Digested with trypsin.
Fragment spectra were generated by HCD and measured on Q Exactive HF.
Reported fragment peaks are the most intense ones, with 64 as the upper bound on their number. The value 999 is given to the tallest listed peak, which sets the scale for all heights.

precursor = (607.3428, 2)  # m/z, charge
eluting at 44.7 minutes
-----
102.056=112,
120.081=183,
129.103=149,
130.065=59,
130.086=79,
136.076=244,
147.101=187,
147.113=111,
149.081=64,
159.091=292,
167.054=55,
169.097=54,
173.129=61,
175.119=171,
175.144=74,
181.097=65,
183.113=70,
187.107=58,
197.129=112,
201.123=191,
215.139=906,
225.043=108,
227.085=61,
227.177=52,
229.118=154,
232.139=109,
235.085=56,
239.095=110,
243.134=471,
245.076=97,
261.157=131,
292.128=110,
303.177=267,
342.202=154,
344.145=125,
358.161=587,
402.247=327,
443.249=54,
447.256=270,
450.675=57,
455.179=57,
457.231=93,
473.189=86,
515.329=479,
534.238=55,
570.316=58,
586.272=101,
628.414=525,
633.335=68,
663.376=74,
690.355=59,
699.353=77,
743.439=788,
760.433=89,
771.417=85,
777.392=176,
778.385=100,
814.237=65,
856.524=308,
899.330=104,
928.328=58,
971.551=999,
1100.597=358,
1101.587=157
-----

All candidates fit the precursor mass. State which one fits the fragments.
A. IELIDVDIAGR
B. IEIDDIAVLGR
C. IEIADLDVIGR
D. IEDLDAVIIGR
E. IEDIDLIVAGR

E; IEDIDLIVAGR.

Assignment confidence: very strong
Explained peaks: Imm-E = 102.056; y1 = 175.119; internal-DI-CO = 201.123; a2 = 215.139; internal-LI = 227.177; internal-DI = 229.118; y2 = 232.139; b2 = 243.134; internal-ED = 245.076; y3 = 303.177; internal-IDL = 342.202; internal-DID = 344.145; b3 = 358.161; y4 = 402.247; internal-DIDL = 457.231; internal-EDID = 473.189; y5 = 515.329; b5 = 586.272; y6 = 628.414; b6 = 699.353; y7 = 743.439; y8 = 856.524; y9 = 971.551; y10 = 1100.597